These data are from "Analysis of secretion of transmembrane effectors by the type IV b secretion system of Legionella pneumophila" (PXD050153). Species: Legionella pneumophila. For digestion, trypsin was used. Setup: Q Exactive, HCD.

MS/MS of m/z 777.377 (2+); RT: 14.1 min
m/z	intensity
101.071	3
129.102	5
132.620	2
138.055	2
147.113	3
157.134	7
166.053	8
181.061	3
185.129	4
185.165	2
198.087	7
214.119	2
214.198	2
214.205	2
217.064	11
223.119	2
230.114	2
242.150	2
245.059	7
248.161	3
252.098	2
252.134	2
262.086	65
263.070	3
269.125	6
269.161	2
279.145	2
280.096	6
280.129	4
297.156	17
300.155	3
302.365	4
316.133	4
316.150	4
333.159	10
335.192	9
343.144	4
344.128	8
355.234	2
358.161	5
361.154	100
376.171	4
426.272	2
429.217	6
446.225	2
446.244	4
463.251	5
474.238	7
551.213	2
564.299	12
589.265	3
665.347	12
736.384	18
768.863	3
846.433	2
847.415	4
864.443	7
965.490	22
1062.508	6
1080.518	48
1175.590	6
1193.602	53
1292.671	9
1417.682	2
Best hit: M[Oxidation]NVIDTQATTQSTK (0.99)
Mods: oxidation on M1
Elemental formula: C62H108N18O26S
Monoisotopic mass: 1552.7403 Da
Intensity explained: 81%
Bond coverage: 12 of 13
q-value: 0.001
Protein match: Putative Fis-like DNA-binding protein (fis_2, A0A0C9N3R3)
Taxon: Legionella pneumophila
Precursor neutral mass: 1552.739 Da
Order taken from the database: M1-N2
Marked peaks: y1 (147.113); y2 (248.161); y3 (335.192); y4 (463.251); y5 (564.299); y6 (665.347); y7 (736.384); y8 (864.443); y9 (965.490); y10 (1080.518); y11 (1193.602); y12 (1292.671); b2 (262.086); b3 (361.154); b4 (474.238); b5 (589.265); y1-H2O (129.102); y4-NH3 (446.225); y8-H2O (846.433); y8-NH3 (847.415); y10-H2O (1062.508); y11-H2O (1175.590); b2-CH4SO (198.087); b2-NH3 (245.059); b3-CH4SO (297.156); b3-H2O (343.144); b3-NH3 (344.128); a3 (333.159); a4 (446.244); prec-NH3²⁺ (768.863); internal-NV (214.119); internal-TQ (230.114); imm Q (101.071)